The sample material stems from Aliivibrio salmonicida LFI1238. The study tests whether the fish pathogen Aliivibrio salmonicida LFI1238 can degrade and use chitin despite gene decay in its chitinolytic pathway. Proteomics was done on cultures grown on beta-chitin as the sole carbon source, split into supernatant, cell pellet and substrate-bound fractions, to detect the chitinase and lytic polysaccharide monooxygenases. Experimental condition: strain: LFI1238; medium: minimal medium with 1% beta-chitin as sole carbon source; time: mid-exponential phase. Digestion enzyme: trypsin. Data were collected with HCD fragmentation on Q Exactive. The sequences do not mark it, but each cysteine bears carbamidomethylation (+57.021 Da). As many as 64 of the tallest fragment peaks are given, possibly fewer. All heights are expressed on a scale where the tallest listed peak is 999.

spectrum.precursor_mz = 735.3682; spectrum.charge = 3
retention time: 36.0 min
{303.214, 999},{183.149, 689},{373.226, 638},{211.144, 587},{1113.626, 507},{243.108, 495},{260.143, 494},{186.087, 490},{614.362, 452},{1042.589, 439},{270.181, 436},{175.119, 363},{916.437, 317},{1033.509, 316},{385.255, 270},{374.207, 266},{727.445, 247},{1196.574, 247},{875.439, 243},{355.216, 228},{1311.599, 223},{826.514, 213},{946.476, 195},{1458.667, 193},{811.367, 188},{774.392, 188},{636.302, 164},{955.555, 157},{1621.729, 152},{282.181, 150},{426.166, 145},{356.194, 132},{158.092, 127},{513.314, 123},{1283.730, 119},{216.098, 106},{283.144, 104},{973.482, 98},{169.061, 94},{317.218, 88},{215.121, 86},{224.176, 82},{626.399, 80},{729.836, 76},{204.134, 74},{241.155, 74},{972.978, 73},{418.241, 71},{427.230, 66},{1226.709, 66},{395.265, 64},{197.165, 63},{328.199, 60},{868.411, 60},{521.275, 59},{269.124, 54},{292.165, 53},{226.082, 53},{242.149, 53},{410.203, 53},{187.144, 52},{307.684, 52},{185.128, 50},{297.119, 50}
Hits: {"MKLPIYFDYSATCPVDKR": 0.99}
Modified residues: only the fixed ones
Formula: C100H154N24O28S2
Theoretical neutral mass: 2203.0806 Da
Precursor error: +1.0 ppm
Intensity explained: 59%
Source protein: Cysteine desulfurase IscS (iscS, B6EGX5)
Protein's organism: Aliivibrio salmonicida
Precursor neutral mass: 2203.083 Da
Interpreted peaks:
  158.092 y1-NH3
  175.119 y1
  183.149 internal-LP-CO
  211.144 internal-LP
  260.143 b2
  303.214 y2
  307.684 y5^2
  355.216 b3-H2O
  373.226 b3
  374.207 internal-PIY
  418.241 y3
  426.166 internal-YFD
  521.275 internal-PIYF
  614.362 y5
  636.302 internal-PIYFD
  729.836 y12^2
  774.392 y6
  811.367 y13^2
  875.439 y7
  916.437 y15^2
  946.476 y8
  972.978 y16^2
  973.482 y16^2 isotope
  1033.509 y9
  1196.574 y10
  1311.599 y11
  1458.667 y12
  1621.729 y13
Probably co-isolated: NAGLASEVTLQPLR (2+), giving b2 186.087, b3 243.108, b4 356.194, y3 385.255, b5 427.230, y4 513.314, y5 626.399, y6 727.445, y7 826.514, y8 955.555, y9 1042.589, y10 1113.626, y11 1226.709, y12 1283.730